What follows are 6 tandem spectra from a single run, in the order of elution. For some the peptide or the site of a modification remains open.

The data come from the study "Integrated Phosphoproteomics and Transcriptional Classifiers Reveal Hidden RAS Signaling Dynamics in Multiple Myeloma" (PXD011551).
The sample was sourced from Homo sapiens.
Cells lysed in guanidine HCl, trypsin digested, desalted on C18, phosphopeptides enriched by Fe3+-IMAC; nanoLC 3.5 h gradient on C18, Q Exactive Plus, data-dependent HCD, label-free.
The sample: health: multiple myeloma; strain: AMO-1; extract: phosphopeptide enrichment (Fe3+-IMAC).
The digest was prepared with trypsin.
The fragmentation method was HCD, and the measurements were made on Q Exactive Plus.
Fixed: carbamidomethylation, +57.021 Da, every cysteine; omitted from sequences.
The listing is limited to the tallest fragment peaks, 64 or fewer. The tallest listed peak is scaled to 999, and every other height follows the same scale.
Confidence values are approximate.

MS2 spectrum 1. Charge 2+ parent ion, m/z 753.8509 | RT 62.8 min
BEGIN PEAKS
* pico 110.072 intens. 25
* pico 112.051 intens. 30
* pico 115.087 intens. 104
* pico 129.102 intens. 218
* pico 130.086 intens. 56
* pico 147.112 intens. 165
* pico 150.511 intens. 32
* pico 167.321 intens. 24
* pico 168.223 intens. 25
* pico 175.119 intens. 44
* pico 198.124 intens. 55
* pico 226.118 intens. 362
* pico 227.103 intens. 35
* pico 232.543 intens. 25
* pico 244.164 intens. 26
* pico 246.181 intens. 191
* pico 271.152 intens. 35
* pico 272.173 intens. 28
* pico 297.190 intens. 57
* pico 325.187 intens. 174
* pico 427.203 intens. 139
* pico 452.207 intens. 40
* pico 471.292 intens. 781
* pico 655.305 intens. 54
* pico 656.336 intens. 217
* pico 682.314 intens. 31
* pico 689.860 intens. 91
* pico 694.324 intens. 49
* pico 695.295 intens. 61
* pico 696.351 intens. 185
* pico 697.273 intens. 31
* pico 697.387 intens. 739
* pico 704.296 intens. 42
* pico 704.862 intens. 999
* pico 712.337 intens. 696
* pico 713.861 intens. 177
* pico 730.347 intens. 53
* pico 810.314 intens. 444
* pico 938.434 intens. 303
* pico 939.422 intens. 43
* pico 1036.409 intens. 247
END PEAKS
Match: NRSS(+79.97)AVDPEPQVK
Posterior probability: 70%
Alternatives: NRS(+79.97)SAVDPEPQVK 25%
The fragments leave the site open.
Interpreted peaks (best match): y1-H2O at 129.10 | y1-NH3 at 130.09 | y1 at 147.11 | internal PQ-CO at 198.12 | internal PQ at 226.12 | internal PE at 227.10 | y2 at 246.18 | b2 at 271.15 | internal PQV at 325.19 | b4-H3PO4 at 427.20 | y4 at 471.29 | y6 at 697.39 | precursor-H3PO4^2 at 704.86 | b7-H3PO4 at 712.34 | b7 at 810.31 | b9-H3PO4 at 938.43 | b9 at 1036.41

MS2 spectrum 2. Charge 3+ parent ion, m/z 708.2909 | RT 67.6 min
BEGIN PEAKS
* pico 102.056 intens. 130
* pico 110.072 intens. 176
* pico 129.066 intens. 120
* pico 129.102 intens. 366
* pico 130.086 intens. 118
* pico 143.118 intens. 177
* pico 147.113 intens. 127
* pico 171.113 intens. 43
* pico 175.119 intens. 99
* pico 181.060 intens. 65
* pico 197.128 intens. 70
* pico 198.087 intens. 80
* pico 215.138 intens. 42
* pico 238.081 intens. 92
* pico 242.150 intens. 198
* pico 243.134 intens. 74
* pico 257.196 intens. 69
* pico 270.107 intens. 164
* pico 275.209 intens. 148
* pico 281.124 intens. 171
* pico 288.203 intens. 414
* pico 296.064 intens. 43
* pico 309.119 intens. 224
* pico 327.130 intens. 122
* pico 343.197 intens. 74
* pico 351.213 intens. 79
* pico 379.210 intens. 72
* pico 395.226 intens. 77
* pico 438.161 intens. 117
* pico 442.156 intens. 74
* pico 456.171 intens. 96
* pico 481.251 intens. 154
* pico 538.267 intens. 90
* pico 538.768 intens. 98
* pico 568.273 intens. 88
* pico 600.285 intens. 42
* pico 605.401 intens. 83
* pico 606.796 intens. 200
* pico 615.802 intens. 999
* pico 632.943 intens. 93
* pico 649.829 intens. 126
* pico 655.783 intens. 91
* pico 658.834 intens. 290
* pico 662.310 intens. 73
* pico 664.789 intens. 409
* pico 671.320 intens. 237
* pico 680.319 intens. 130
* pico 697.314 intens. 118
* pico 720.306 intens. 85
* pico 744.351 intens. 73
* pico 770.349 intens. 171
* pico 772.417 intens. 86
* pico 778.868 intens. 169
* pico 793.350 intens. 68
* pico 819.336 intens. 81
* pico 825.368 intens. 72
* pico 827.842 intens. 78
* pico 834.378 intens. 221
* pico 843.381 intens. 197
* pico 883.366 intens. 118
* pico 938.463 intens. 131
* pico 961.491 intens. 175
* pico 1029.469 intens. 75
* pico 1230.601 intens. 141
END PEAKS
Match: AGLES(+79.97)GAEPGDGDS(+79.97)DTTKKK
Posterior probability: 95%
Modifications: phosphorylation on S5 and phosphorylation on S14
Molecular formula: C79H133N23O41P2
Calculated mass: 2121.8505 Da
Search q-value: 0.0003
Order taken from the database: A1-G2, E4-S5, G6-E8, P9-D15, T16-K18
Interpreted peaks: immonium E at 102.06 | b2 at 129.07 | y1-H2O at 129.10 | y1-NH3 at 130.09 | y1 at 147.11 | b3 at 242.15 | y2-H2O at 257.20 | internal PGD at 270.11 | y2 at 275.21 | internal S(+79.97)GA at 296.06 | internal PGDG at 327.13 | y7-H3PO4^2 at 395.23 | internal PGDGD at 442.16 | y9-H3PO4^2 at 481.25 | y10-H3PO4^2 at 538.77 | b7-H3PO4 at 568.27 | y5 at 605.40 | y12-H3PO4^2 at 615.80 | y12-H2O^2 at 655.78 | y12^2 at 664.79 | y13-H3PO4^2 at 680.32 | b8-H3PO4 at 697.31 | y13-H2O^2 at 720.31 | y15-H3PO4^2 at 744.35 | y15^2 at 793.35 | y16-H3PO4^2 at 827.84 | y9-H3PO4 at 961.49 | y12-H3PO4 at 1230.60

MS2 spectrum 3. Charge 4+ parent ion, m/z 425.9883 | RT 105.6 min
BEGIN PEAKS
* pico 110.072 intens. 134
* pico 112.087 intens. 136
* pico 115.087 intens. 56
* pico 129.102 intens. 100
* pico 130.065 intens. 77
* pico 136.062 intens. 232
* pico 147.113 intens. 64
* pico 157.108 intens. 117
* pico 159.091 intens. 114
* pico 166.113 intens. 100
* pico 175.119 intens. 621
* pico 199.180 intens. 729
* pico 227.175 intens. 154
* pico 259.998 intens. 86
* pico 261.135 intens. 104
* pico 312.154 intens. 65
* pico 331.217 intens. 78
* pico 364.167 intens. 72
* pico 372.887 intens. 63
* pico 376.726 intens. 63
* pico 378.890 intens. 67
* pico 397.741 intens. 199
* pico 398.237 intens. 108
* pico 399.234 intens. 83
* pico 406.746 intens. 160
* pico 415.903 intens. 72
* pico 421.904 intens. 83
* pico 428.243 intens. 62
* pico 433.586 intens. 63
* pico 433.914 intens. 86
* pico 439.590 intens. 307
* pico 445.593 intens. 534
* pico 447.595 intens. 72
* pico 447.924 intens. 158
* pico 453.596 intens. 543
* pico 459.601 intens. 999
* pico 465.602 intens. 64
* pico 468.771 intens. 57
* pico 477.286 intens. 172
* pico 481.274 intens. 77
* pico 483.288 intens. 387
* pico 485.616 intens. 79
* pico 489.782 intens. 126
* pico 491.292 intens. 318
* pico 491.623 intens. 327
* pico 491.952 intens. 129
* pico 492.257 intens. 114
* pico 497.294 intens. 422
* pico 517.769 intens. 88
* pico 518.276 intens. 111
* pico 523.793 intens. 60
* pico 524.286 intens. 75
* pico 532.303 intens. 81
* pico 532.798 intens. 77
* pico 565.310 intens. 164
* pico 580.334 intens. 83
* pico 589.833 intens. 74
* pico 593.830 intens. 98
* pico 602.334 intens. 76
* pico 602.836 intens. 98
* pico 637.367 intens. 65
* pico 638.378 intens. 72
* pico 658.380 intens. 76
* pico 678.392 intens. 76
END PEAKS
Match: LLLERPS(+79.97)PIRDRR
Posterior probability: 90%
Modifications: phosphorylation on S7
Molecular formula: C70H126N25O22P
Calculated mass: 1699.9247 Da
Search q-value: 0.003
Order taken from the database: L3-S7, P8-D11
Interpreted peaks: immonium R-NH3 at 112.09 | y1-H2O at 157.11 | y2^2 at 166.11 | y1 at 175.12 | a2 at 199.18 | b2 at 227.18 | y2 at 331.22 | y6-H2O^2 at 397.74 | internal LER at 399.23 | y6^2 at 406.75 | y8-H3PO4^2 at 489.78 | y11^3 at 492.26

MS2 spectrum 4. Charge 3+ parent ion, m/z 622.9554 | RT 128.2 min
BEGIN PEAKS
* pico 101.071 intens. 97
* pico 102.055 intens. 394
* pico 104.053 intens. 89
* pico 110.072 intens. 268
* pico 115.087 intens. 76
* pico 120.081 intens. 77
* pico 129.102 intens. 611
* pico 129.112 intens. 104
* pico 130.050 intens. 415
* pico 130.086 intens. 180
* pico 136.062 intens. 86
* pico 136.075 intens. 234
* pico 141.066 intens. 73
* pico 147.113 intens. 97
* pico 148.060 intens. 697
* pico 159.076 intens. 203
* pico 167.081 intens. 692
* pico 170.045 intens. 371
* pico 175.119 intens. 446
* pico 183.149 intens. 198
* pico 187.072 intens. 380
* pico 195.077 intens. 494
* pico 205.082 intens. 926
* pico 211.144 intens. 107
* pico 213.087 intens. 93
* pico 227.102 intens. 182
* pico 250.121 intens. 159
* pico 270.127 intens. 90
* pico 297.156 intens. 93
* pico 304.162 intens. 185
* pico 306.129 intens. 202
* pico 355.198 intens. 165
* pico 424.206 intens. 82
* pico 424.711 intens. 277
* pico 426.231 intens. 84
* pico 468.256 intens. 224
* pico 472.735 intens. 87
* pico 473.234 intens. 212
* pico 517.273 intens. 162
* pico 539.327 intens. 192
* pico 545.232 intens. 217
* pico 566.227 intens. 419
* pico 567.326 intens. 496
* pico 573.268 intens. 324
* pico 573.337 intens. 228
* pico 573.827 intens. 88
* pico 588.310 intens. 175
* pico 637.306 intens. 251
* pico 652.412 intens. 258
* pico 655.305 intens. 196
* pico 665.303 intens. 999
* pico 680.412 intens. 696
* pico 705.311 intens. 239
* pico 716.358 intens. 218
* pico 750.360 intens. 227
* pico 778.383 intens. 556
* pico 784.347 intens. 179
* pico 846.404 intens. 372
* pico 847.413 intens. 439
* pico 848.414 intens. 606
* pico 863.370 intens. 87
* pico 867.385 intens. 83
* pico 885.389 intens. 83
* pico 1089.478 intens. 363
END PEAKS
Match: RS(+79.97)LEVIPEKANDETGE
Posterior probability: 90%
Modifications: phosphorylation on S2
Molecular formula: C74H124N21O33P
Calculated mass: 1865.8408 Da
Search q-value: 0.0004
Order taken from the database: R1-E4, P7-E8, K9-E13
Interpreted peaks: immonium E at 102.06 | a1 at 129.11 | y1-H2O at 130.05 | y1 at 148.06 | y2-H2O at 187.07 | y2 at 205.08 | y3 at 306.13 | internal PEK at 355.20 | internal PEKA at 426.23 | b4-H3PO4 at 468.26 | y10^2 at 545.23 | b4 at 566.23 | b5-H3PO4 at 567.33 | a5 at 637.31 | internal PEKAND at 655.31 | b5 at 665.30 | b6-H3PO4 at 680.41 | b6 at 778.38 | y8 at 863.37 | y10 at 1089.48

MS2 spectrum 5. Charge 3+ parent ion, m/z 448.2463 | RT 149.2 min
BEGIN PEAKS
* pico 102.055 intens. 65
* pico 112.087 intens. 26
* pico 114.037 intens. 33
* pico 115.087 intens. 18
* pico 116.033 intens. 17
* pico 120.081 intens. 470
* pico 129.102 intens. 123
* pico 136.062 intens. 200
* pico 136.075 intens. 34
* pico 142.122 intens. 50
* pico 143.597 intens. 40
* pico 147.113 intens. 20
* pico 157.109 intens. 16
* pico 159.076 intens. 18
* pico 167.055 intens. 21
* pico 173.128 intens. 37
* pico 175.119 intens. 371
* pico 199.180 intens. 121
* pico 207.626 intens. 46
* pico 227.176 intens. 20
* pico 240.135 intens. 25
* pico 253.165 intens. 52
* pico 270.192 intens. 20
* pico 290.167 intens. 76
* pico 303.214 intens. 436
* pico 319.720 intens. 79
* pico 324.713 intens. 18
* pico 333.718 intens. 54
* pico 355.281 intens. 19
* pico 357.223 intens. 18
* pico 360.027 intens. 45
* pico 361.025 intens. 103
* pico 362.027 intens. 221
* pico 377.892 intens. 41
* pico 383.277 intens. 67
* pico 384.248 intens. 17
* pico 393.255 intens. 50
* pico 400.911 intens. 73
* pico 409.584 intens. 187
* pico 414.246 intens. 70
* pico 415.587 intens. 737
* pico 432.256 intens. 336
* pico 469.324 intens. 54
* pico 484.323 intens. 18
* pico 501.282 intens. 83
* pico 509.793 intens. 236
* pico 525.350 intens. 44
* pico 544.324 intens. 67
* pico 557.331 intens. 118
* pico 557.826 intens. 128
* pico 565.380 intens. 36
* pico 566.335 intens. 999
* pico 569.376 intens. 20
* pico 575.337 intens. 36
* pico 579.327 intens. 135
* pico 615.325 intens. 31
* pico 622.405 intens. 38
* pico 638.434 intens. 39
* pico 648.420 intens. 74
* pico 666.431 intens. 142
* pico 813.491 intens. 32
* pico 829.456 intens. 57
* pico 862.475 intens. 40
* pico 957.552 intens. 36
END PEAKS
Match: ILRLS(+79.97)TFEKR
Posterior probability: 85%
Alternatives: ILRLST(+79.97)FEKR 15%
The fragments leave the site open.
Modifications: phosphorylation on S5
Molecular formula: C57H100N17O18P
Calculated mass: 1341.7170 Da
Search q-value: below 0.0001
Order taken from the database: L4-T6
Interpreted peaks (best match): immonium E at 102.06 | immonium R-NH3 at 112.09 | immonium F at 120.08 | y2-NH3^2 at 143.60 | y1-H2O at 157.11 | y1 at 175.12 | a2 at 199.18 | y3-H2O^2 at 207.63 | b2 at 227.18 | internal LR at 270.19 | y4^2 at 290.17 | y2 at 303.21 | b6-H3PO4^2 at 333.72 | a3 at 355.28 | b3 at 383.28 | y3-H2O at 414.25 | precursor-H3PO4^3 at 415.59 | y3 at 432.26 | y8-H3PO4^2 at 509.79 | b5-H3PO4 at 565.38 | y9-H3PO4^2 at 566.34 | y4 at 579.33 | y9^2 at 615.33 | b6-H3PO4 at 666.43 | y7-H3PO4 at 862.48

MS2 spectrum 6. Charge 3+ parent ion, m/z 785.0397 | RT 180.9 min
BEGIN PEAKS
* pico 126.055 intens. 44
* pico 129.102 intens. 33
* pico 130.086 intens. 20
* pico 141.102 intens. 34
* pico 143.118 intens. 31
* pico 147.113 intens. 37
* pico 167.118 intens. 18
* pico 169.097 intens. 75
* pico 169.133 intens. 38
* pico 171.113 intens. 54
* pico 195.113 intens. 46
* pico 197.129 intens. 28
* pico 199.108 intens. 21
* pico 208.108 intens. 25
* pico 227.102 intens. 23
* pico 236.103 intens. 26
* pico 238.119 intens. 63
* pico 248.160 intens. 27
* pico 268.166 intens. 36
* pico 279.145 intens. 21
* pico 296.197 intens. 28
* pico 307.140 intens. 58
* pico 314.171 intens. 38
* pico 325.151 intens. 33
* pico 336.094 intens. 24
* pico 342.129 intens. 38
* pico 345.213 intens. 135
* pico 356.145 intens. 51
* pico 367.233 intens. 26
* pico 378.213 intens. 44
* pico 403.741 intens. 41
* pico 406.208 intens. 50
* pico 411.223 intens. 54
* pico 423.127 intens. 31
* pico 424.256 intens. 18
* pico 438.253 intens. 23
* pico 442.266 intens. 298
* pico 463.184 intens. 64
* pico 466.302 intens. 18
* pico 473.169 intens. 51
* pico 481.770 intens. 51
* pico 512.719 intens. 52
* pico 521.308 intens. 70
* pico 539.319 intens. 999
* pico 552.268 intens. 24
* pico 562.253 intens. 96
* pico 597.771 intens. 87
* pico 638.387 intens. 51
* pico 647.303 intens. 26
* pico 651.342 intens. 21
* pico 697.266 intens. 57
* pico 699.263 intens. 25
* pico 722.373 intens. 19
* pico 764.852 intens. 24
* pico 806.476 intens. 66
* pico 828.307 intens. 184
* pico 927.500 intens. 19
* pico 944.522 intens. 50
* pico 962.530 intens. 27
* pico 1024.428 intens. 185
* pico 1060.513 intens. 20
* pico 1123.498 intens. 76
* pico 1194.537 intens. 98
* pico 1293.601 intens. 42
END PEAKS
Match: MPDEPEEPVVAVSS(+79.97)PAVPPPTK
Posterior probability: 95%
Modifications: phosphorylation on S14
Molecular formula: C101H162N23O37PS
Calculated mass: 2352.0960 Da
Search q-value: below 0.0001
Order taken from the database: M1-E4, P5-E6, P8-V9, S13-S14, P15-A16
Interpreted peaks: y1-H2O at 129.10 | y1-NH3 at 130.09 | internal PA-CO at 141.10 | internal VA-CO at 143.12 | y1 at 147.11 | internal PP-CO at 167.12 | internal PA at 169.10 | internal PV-CO at 169.13 | internal VA at 171.11 | internal PP at 195.11 | internal PV at 197.13 | internal PT at 199.11 | internal EP at 227.10 | y2 at 248.16 | internal PAV at 268.17 | internal PVV at 296.20 | internal S(+79.97)PA at 336.09 | internal PDE at 342.13 | y3 at 345.21 | internal EPE at 356.15 | internal PVVA at 367.23 | y8^2 at 403.74 | internal SS(+79.97)PA at 423.13 | y4-H2O at 424.26 | y9-H3PO4^2 at 438.25 | y4 at 442.27 | internal PVVAV at 466.30 | b4 at 473.17 | y10-H3PO4^2 at 481.77 | y5-H2O at 521.31 | y5 at 539.32 | internal PEEPV at 552.27 | y6 at 638.39 | internal PDEPEE at 697.27 | b6 at 699.26 | y8 at 806.48 | b7 at 828.31 | y10-H3PO4 at 962.53 | b9 at 1024.43 | y10 at 1060.51 | b10 at 1123.50 | b11 at 1194.54 | b12 at 1293.60